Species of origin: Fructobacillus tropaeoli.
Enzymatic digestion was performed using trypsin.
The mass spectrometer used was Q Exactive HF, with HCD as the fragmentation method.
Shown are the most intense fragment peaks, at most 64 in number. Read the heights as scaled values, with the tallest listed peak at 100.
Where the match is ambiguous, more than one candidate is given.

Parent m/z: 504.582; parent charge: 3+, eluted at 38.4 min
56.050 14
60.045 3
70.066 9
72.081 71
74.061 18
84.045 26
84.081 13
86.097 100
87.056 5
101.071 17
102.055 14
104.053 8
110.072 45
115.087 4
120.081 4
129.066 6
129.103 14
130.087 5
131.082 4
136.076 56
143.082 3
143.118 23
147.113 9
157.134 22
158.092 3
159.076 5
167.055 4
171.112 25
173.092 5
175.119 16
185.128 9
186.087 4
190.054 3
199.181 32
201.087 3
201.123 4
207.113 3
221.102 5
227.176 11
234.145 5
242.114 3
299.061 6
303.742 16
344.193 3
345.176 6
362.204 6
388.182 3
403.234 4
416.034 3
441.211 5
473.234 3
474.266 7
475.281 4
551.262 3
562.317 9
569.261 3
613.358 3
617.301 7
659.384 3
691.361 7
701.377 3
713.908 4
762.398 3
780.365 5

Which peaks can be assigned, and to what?
y1 +K	147.11
y1^2	74.06
y2 +S	234.15
y3 +Q	362.20
y5 +SI	562.32
y6 +E	691.36
y7 +A	762.40
b2 +TG	159.08
b5 +TAG	388.18
y1-H2O	129.10
y1-NH3	130.09
y3-H2O	344.19
y3-NH3	345.18
y3-NH3^2	173.09
b3-H2O	242.11
b6-H2O	441.21
b7-H2O	569.26
a2	131.08
immonium S	60.05
immonium E-H2O	84.05
immonium K-NH3	84.08
immonium L/I	86.10
immonium Q	101.07
immonium E	102.06
immonium Y	136.08

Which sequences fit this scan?
TGTAGAQYAESIQSK 99%

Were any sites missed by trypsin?
None present.

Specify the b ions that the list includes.
b2 and b5.